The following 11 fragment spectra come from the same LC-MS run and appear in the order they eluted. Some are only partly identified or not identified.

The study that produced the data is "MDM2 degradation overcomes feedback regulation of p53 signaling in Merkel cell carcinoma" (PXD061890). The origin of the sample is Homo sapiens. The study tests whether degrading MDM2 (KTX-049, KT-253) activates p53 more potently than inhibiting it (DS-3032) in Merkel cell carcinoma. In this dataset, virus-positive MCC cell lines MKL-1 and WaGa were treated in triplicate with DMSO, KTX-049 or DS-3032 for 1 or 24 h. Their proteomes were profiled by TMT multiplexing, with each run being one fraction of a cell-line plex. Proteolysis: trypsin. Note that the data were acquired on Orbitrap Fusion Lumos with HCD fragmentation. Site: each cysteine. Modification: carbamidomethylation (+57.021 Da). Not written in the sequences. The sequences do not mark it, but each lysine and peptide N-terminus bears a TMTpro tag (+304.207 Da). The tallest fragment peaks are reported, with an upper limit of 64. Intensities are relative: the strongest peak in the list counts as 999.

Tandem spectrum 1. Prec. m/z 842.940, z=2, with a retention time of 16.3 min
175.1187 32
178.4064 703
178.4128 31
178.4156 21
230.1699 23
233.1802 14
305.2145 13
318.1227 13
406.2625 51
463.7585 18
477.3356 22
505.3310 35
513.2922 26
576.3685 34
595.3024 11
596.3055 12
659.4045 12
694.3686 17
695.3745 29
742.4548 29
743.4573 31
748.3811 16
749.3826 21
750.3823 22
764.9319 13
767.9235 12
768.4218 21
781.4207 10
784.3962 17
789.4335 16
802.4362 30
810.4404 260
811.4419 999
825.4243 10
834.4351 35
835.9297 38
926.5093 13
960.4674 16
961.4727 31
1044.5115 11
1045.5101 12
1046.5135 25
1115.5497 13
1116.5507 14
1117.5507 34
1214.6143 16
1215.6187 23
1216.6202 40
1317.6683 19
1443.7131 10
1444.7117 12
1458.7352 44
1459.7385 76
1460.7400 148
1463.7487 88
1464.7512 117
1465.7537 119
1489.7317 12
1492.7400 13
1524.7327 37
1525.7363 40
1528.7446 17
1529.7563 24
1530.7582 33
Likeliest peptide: TVAM(ox)HEVFLCR with an M+2 precursor (0.85)
Peaks accounted for:
175.1187,y1
305.2145,tag ion
318.1227,y2-NH3
406.2625,b1
477.3356,a2
505.3310,b2
576.3685,b3
595.3024,y4
596.3055,y4 M+1
659.4045,b4-CH4SO
694.3686,y5
695.3745,y5 M+1
960.4674,y7
961.4727,y7 M+1

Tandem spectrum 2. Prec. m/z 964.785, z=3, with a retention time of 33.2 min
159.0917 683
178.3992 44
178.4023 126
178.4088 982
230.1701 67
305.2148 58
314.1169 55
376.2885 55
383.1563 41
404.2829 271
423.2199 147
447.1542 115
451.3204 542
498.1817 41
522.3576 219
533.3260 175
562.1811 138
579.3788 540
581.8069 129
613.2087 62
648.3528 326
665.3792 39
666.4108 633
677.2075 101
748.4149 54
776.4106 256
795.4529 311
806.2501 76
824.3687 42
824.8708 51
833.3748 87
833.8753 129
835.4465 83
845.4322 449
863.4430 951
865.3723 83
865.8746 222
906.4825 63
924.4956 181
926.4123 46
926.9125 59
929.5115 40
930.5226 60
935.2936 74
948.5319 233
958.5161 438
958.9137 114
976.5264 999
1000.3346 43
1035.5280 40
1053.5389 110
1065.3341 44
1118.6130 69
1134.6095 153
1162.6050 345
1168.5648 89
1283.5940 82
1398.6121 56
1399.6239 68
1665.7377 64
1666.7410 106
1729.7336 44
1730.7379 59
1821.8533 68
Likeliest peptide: VEDQSIWPSM(ox)DDDEEESGAK with an M+1 precursor (0.95)
Peaks accounted for:
159.0917,W immonium
305.2148,tag ion
376.2885,a1
404.2829,b1
447.1542,int(PSM(ox)D)
451.3204,y1
522.3576,y2
533.3260,b2
562.1811,int(PSM(ox)DD)
579.3788,y3
648.3528,b3
666.4108,y4
677.2075,int(PSM(ox)DDD)
748.4149,a4
776.4106,b4
795.4529,y5
833.3748,y13-CH4SO 2+
833.8753,y13-CH4SO 2+ M+1
835.4465,a5
845.4322,b5-H2O
863.4430,b5
865.3723,y13 2+
865.8746,y13 2+ M+1
906.4825,y6-H2O
924.4956,y6
948.5319,a6
958.5161,b6-H2O
976.5264,b6
1035.5280,y7-H2O
1053.5389,y7
1134.6095,a7
1162.6050,b7
1168.5648,y8
1283.5940,y9
1398.6121,y10
1399.6239,y10 M+1
1665.7377,y13-CH4SO
1666.7410,y13-CH4SO M+1
1729.7336,y13
1730.7379,y13 M+1

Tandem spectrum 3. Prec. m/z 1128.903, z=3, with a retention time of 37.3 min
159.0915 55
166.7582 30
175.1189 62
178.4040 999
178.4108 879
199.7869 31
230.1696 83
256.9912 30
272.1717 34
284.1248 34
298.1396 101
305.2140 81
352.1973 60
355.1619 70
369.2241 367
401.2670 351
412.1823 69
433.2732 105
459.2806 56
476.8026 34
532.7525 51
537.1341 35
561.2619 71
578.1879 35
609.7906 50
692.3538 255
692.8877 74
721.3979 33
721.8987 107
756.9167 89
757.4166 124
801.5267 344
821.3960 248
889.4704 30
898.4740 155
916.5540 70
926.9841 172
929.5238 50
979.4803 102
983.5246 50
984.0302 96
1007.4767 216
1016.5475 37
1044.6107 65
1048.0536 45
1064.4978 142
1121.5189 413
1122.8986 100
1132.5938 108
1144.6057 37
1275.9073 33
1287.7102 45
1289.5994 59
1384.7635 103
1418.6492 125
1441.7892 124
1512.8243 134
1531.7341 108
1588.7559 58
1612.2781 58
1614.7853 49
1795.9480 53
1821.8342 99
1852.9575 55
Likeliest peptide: QGSDEWGGPAELGPGEAGPGWQDKPPR with an M+1 precursor (0.99)
Peaks accounted for:
159.0915,W immonium
175.1189,y1
272.1717,y2
284.1248,int(PGE)
298.1396,int(PAE)
305.2140,tag ion
352.1973,y3-NH3
355.1619,int(GPAE)
369.2241,y3
401.2670,y4 2+
412.1823,int(PGEAG)
433.2732,b1
692.3538,b4
692.8877,y9 2+
721.3979,y10 2+
721.8987,y10 2+ M+1
756.9167,y11 2+
757.4166,y11 2+ M+1
801.5267,y4
821.3960,b5
889.4704,y14-H2O 2+
898.4740,y14 2+
916.5540,y5
926.9841,y15 2+
979.4803,a6
983.5246,y16 2+
984.0302,y16 2+ M+1
1007.4767,b6
1016.5475,int(PGWQDK)
1044.6107,y6
1048.0536,y17 2+
1064.4978,b7
1121.5189,b8
1122.8986,precursor-NH3 3+
1287.7102,y8
1289.5994,b10
1384.7635,y9
1418.6492,b11
1441.7892,y10
1512.8243,y11
1531.7341,b12
1588.7559,b13
1795.9480,y14
1852.9575,y15

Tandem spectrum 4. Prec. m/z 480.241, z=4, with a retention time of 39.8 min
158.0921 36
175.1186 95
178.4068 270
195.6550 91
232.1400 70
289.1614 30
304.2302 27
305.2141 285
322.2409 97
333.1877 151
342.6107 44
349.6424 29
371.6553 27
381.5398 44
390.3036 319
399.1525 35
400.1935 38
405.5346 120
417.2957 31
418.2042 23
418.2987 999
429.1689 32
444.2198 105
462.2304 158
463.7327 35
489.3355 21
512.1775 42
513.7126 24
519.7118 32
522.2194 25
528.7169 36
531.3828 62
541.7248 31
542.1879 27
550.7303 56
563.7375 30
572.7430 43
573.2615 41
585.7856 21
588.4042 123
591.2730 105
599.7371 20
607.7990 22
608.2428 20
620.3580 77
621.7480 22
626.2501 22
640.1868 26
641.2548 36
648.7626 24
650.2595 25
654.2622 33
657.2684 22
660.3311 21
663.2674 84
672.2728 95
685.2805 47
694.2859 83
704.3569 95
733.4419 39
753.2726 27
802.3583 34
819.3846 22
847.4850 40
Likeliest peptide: ILGADTSVDLEETGR with a calcium ion in place of two protons (+37.947 Da); the site is not settled (0.90)
Peaks accounted for:
158.0921,y1-NH3
175.1186,y1
232.1400,y2
305.2141,tag ion
333.1877,y3
390.3036,a1
418.2987,b1
429.1689,y7 2+
444.2198,y4-H2O
462.2304,y4
522.2194,y9 2+
531.3828,b2
563.7375,y10-H2O 2+
572.7430,y10 2+
573.2615,y5-H2O
588.4042,b3
591.2730,y5
621.7480,y11-NH3 2+
657.2684,y12-NH3 2+
685.2805,y13-H2O 2+
694.2859,y13 2+
704.3569,y6

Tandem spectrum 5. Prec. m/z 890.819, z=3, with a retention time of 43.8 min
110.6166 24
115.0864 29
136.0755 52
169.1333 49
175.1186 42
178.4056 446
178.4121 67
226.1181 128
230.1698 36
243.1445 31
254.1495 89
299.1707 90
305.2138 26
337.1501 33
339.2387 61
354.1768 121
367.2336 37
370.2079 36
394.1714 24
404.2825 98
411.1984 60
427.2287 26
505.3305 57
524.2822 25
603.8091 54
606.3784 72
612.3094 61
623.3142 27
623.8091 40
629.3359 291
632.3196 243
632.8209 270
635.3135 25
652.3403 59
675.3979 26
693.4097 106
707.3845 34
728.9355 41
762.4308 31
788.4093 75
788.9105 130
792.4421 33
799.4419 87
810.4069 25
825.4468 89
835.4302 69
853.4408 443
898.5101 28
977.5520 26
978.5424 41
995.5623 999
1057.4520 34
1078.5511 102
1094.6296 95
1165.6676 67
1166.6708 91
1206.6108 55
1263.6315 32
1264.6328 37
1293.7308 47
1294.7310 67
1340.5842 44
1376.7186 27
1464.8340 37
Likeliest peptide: VTTSCPQQGLQAVPVGIPAASQR with an M+1 precursor (0.99)
Peaks accounted for:
175.1186,y1
226.1181,int(PQ)
254.1495,int(PVG)
299.1707,int(QGL)
305.2138,tag ion
354.1768,int(PQQ)
367.2336,int(AVPV)
370.2079,int(GLQA)
404.2825,b1
411.1984,int(PQQG)
427.2287,int(QQGL)
505.3305,b2
524.2822,int(PQQGL)
606.3784,b3
612.3094,y6-NH3
629.3359,y6
652.3403,int(PQQGLQ)
675.3979,b4-H2O
693.4097,b4
799.4419,y8
825.4468,a5
835.4302,b5-H2O
853.4408,b5
898.5101,y9
977.5520,y10-H2O
978.5424,y10-NH3
995.5623,y10
1078.5511,b7
1094.6296,y11
1165.6676,y12
1166.6708,y12 M+1
1206.6108,b8
1263.6315,b9
1264.6328,b9 M+1
1293.7308,y13
1294.7310,y13 M+1
1376.7186,b10

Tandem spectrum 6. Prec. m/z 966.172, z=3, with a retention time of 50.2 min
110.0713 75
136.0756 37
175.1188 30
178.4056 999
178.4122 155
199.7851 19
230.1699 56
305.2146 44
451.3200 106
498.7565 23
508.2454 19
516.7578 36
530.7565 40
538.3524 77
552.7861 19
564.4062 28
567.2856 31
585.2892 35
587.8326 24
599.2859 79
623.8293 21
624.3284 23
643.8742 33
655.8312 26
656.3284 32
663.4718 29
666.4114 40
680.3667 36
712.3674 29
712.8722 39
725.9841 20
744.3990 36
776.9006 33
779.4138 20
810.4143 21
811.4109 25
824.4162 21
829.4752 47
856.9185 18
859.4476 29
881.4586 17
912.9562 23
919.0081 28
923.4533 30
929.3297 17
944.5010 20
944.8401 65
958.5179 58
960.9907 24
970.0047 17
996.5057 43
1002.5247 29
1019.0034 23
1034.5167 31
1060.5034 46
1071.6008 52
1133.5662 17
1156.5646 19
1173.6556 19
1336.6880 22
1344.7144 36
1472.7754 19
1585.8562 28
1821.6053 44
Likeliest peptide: M(ox)LDENHHLIQCILEYQSK with an M+1 precursor (0.99)
Peaks accounted for:
110.0713,H immonium
136.0756,Y immonium
305.2146,tag ion
451.3200,y1
530.7565,b6 2+
538.3524,y2
599.2859,b7 2+
655.8312,b8 2+
656.3284,b8 2+ M+1
666.4114,y3
680.3667,b3
712.3674,b9 2+
712.8722,b9 2+ M+1
829.4752,y4
859.4476,b5-CH4SO
912.9562,b12 2+
923.4533,b5
944.5010,precursor-CH4SO 3+
944.8401,precursor-CH4SO 3+ M+1
958.5179,y5
960.9907,b13-NH3 2+
996.5057,b6-CH4SO
1060.5034,b6
1071.6008,y6
1133.5662,b7-CH4SO
1344.7144,y8
1472.7754,y9
1585.8562,y10

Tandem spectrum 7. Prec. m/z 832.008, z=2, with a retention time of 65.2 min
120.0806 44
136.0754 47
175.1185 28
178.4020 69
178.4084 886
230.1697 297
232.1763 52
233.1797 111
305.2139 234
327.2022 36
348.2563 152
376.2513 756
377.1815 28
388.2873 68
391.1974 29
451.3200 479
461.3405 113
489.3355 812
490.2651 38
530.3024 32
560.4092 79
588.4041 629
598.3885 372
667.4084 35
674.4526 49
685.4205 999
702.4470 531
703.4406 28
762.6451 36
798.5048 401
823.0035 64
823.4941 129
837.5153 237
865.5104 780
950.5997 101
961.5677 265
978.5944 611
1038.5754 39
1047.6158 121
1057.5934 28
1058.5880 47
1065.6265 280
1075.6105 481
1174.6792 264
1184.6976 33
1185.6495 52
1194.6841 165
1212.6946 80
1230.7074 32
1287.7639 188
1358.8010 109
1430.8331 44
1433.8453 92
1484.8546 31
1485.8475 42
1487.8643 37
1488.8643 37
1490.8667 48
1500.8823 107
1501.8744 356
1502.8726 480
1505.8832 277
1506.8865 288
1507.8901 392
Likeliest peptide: ALVNYISFK (0.99)
Peaks accounted for:
120.0806,F immonium
136.0754,Y immonium
305.2139,tag ion
327.2022,int(LVN)
348.2563,a1
376.2513,b1
377.1815,int(VNY)
391.1974,int(NYI)
451.3200,y1
461.3405,a2
489.3355,b2
490.2651,int(LVNY)
560.4092,a3
588.4041,b3
598.3885,y2
667.4084,y3-H2O
674.4526,a4
685.4205,y3
702.4470,b4
798.5048,y4
823.0035,precursor-H2O 2+
823.4941,precursor-NH3 2+
837.5153,a5
865.5104,b5
950.5997,a6
961.5677,y5
978.5944,b6
1047.6158,b7-H2O
1057.5934,y6-H2O
1058.5880,y6-NH3
1065.6265,b7
1075.6105,y6
1174.6792,y7
1184.6976,a8
1194.6841,b8-H2O
1212.6946,b8
1287.7639,y8

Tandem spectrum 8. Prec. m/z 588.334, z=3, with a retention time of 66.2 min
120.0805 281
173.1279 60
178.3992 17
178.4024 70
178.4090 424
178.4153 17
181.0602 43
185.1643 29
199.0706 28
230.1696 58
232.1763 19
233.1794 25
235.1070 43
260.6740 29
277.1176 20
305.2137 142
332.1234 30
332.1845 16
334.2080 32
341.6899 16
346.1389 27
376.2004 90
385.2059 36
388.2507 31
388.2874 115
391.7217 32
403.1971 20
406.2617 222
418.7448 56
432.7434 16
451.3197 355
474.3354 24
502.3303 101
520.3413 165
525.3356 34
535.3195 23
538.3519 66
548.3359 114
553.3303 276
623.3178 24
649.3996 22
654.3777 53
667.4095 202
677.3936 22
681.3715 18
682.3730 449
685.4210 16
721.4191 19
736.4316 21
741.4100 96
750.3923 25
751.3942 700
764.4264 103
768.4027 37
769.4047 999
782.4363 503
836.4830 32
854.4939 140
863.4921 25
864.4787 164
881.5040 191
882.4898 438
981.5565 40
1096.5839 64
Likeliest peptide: TFESLVDFS(-h2o)K (0.90)
Peaks accounted for:
120.0805,F immonium
260.6740,y2 2+
277.1176,int(FE)
305.2137,tag ion
332.1234,int(DFS(-h2o))
334.2080,y3 2+
391.7217,y4 2+
406.2617,b1
432.7434,y5-NH3 2+
451.3197,y1
502.3303,y2-H2O
520.3413,y2
525.3356,a2
535.3195,b2-H2O
553.3303,b2
649.3996,y3-H2O
654.3777,a3
667.4095,y3
682.3730,b3
741.4100,a4
751.3942,b4-H2O
764.4264,y4-H2O
769.4047,b4
782.4363,y4
854.4939,a5
863.4921,y5-H2O
864.4787,b5-H2O
881.5040,y5
882.4898,b5
981.5565,b6
1096.5839,b7

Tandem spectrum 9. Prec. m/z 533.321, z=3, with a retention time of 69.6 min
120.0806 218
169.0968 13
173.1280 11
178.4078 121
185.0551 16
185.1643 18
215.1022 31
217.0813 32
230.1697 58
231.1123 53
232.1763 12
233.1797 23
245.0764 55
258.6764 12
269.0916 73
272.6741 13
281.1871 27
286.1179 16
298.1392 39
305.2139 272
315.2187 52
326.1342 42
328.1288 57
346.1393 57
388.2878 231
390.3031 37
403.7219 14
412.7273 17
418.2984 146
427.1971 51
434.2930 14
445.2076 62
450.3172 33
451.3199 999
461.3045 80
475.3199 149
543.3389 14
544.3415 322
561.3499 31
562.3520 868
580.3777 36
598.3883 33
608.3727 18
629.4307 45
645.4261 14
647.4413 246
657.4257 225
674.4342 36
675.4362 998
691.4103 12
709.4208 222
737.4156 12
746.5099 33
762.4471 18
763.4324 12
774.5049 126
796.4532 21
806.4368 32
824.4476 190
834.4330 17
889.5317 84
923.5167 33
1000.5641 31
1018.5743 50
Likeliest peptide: none found

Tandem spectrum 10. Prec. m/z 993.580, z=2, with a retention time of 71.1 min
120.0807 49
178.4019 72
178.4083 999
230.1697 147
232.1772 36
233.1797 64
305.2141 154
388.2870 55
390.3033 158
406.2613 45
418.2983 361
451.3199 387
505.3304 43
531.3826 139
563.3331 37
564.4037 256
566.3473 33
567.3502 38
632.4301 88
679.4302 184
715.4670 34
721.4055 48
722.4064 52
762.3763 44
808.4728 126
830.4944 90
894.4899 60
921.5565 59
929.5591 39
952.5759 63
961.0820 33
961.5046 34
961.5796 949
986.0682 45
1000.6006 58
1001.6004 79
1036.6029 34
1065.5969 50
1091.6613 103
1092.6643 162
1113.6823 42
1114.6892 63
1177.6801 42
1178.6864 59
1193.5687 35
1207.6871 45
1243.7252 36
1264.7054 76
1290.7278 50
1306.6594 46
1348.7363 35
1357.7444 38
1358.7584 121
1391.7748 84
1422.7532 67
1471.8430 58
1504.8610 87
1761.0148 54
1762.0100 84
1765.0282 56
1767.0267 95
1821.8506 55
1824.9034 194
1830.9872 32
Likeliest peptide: ILTM(ox)DGLIEDIK with an M+1 precursor (0.99)
Peaks accounted for:
305.2141,tag ion
390.3033,a1
418.2983,b1
451.3199,y1
531.3826,b2
564.4037,y2
632.4301,b3
679.4302,y3
715.4670,b4-CH4SO
808.4728,y4
830.4944,b5-CH4SO
894.4899,b5
921.5565,y5
961.0820,precursor-CH4SO 2+
961.5796,precursor-CH4SO 2+ M+1
1000.6006,b7-CH4SO
1001.6004,b7-CH4SO M+1
1091.6613,y7
1092.6643,y7 M+1
1113.6823,b8-CH4SO
1114.6892,b8-CH4SO M+1
1177.6801,b8
1178.6864,b8 M+1
1357.7444,b10-CH4SO
1358.7584,b10-CH4SO M+1

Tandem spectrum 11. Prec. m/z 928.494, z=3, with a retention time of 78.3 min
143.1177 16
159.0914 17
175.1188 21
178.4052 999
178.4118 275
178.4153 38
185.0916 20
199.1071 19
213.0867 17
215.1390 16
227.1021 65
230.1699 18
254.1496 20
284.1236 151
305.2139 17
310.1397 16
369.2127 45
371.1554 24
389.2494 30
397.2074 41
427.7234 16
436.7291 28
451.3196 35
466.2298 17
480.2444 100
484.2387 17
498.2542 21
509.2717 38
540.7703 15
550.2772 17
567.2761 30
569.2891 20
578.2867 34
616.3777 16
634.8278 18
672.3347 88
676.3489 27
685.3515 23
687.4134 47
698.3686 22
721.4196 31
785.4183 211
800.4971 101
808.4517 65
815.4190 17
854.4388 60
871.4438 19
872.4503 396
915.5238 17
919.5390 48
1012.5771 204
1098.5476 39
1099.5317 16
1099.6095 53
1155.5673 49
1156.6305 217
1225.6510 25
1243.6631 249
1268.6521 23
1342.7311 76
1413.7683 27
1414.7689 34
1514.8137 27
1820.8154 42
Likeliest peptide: GM(ox)YLSPEGLTAVSGSPDLANLTLR with an M+1 precursor (0.99)
Peaks accounted for:
175.1188,y1
185.0916,int(SP)
199.1071,int(PE-CO)
213.0867,int(PD)
215.1390,int(LT)
227.1021,int(PE)
284.1236,int(PEG)
305.2139,tag ion
371.1554,int(SPEG)
389.2494,y3
397.2074,int(PEGL)
498.2542,int(PEGLT)
509.2717,b2
569.2891,int(PEGLTA)
616.3777,y5
672.3347,b3
687.4134,y6
721.4196,b4-CH4SO
785.4183,b4
800.4971,y7
808.4517,b5-CH4SO
854.4388,b5-H2O
872.4503,b5
915.5238,y8
1012.5771,y9
1098.5476,b7
1099.6095,y10
1155.5673,b8
1156.6305,y11
1225.6510,y12-H2O
1243.6631,y12
1268.6521,b9
1342.7311,y13
1413.7683,y14
1414.7689,y14 M+1
1514.8137,y15